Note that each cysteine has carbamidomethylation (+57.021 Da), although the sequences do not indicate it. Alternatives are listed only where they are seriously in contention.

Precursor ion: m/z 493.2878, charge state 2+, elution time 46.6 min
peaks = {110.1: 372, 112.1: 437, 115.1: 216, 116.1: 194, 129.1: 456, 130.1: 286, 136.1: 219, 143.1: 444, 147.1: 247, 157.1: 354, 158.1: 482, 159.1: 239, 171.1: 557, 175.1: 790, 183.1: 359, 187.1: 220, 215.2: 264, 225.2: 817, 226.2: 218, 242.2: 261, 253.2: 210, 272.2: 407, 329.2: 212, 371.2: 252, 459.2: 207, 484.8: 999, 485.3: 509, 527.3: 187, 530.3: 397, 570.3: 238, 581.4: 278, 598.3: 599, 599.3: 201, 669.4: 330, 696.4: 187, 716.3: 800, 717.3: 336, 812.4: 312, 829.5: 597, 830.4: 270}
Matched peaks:
  175.1 y1
  459.2 y5
  530.3 y6
  716.3 y7
  829.5 y8
  527.3 b4
  598.3 b5
  157.1 y1-18
  371.2 y4-17
  253.2 b2-17
  581.4 b5-17
  129.1 a1
  242.2 a2
  570.3 a5
  159.1 immonium W
  599.3 b5 M+1
  717.3 y7 M+1
  830.4 y8 M+1
Candidates, best first:
- RIWAAVGGR [very high]
Chemical formula: C44H72N16O10 | Calculated mass: 984.5617 Da | Precursor error: -0.7 ppm | Explained intensity: 45% | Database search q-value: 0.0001 | Neutral mass: 984.561 Da

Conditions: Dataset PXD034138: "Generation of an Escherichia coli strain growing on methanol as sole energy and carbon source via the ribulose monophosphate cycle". Species: Escherichia coli. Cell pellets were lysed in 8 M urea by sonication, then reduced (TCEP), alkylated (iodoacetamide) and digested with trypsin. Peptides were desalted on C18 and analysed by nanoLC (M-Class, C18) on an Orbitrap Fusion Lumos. Conditions of this sample: material: cells. The enzyme used for digestion was trypsin. Spectra from Orbitrap Fusion Lumos. Low-resolution MS/MS; allow 0.5 m/z on fragment masses.